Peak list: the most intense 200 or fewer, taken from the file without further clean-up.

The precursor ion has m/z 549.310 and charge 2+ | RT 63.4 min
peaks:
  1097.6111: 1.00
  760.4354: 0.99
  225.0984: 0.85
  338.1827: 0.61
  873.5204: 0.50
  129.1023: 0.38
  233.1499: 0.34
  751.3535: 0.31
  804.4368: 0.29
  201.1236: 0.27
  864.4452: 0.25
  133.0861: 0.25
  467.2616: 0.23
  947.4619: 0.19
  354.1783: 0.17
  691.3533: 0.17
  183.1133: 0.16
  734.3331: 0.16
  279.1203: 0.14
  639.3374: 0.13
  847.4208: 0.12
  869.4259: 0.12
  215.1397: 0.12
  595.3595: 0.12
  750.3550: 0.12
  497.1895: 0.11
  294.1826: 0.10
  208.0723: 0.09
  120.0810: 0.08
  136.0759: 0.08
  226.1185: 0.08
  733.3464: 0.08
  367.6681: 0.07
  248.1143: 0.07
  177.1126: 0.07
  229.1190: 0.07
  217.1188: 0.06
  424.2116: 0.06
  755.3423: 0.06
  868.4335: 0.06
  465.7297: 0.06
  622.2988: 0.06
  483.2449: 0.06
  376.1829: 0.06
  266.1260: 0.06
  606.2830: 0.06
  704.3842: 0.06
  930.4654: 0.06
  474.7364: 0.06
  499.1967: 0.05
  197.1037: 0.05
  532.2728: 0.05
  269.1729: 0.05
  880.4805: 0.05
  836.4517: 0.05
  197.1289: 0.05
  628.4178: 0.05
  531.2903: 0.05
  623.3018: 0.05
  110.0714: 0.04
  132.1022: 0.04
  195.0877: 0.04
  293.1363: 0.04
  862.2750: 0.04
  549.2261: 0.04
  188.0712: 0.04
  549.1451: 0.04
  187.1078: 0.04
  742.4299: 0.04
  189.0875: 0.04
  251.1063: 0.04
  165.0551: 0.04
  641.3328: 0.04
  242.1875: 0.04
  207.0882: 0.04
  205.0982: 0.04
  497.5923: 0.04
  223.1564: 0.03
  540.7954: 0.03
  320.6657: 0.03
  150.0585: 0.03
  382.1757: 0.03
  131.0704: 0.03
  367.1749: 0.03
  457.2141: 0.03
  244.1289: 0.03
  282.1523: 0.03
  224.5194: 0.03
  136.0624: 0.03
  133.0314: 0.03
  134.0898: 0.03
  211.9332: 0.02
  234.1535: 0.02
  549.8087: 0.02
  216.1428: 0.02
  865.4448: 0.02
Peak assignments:
110.0714	immonium H
120.0810	immonium F
197.1037	a2
207.0882	b2-H2O
225.0984	b2
282.1523	b5 2+
294.1826	y2
338.1827	b3
354.1783	int(PQQ)
467.2616	int(LPQQ)
540.7954	parent-NH3 2+
595.3595	int(PQQLK)
691.3533	b6
760.4354	y6
804.4368	b7
873.5204	y7
1097.6111	parent
Putative IDs:
1) SHLPQQLKF: 99%
Elemental formula: C51H80N14O13; From protein: TLE family member 5 (TLE5, Q08117); Location: 12-20; Order not shown by the fragments: S1-H2, P4-Q5, K8-F9

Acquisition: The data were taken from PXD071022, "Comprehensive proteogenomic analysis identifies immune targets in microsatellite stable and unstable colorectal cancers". This one is from Homo sapiens. Recorded for this sample: material: primary tumor tissue (colon); clinical group: colorectal adenocarcinoma; extract: HLA class I peptides (W6/32 immunoprecipitation). Protease digestion: not performed. Source instrument: Orbitrap Ascend.